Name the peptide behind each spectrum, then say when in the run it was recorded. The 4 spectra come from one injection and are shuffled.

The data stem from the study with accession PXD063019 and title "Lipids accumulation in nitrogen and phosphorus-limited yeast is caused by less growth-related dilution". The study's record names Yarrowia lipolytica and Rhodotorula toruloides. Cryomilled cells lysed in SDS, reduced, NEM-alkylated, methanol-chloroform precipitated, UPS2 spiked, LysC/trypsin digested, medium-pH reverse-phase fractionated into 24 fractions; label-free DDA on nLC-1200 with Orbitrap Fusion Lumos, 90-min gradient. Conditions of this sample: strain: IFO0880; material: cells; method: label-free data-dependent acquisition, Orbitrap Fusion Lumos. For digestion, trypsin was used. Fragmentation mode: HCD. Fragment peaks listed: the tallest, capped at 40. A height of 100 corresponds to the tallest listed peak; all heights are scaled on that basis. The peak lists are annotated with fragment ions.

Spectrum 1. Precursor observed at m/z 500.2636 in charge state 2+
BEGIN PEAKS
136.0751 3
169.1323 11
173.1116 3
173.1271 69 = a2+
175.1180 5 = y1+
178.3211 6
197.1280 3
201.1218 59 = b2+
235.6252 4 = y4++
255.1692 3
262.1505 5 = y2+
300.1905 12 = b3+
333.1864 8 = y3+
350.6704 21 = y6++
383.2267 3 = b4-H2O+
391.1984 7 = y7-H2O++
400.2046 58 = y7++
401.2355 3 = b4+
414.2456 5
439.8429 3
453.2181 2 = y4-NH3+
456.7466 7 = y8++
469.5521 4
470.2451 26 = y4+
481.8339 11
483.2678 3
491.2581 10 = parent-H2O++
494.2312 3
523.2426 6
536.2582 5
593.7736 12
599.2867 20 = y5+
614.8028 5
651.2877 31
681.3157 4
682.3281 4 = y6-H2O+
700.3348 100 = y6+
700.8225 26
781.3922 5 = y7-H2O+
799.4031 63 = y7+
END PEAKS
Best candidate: SLVTEHASR 0.99
Retention time: 17.4 min

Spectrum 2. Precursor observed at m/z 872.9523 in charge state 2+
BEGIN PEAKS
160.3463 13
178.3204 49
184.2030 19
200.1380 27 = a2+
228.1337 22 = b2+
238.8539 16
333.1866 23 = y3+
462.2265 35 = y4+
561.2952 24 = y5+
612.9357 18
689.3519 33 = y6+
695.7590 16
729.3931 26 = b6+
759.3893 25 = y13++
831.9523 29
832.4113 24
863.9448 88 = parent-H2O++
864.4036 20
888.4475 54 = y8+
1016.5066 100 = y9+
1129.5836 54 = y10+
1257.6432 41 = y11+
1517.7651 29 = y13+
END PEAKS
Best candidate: QVLM[Oxidation]QLQAQQVEASR 0.99
Retention time: 46.5 min

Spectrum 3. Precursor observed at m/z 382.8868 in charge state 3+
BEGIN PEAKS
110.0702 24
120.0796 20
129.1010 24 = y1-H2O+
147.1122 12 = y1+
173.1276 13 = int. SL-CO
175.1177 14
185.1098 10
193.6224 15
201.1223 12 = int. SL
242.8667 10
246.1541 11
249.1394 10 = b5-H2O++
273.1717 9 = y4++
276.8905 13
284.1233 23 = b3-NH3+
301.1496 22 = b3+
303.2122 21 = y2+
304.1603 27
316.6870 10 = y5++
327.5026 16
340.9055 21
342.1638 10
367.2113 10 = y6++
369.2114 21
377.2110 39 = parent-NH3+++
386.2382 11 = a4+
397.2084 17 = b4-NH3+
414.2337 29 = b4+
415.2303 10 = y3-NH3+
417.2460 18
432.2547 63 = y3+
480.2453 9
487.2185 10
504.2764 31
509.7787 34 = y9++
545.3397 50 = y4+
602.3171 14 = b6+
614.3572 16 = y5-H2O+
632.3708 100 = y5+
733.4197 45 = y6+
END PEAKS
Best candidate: KGDITSLERK 0.99
Retention time: 20.0 min

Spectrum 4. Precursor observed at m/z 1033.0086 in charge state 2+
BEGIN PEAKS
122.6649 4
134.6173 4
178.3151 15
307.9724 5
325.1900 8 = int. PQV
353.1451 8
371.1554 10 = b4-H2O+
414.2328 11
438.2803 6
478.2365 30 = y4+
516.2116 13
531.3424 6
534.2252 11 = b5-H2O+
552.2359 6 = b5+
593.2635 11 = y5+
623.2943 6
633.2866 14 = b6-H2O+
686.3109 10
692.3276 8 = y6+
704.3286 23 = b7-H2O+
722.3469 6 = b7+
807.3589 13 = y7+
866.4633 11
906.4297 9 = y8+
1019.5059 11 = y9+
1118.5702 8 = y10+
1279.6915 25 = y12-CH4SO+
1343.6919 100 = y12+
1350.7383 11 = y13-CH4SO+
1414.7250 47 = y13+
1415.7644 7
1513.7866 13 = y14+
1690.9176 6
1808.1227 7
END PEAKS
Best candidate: EGTTYVAPQVLVDVDPSM[Oxidation]K 0.99
Retention time: 70.7 min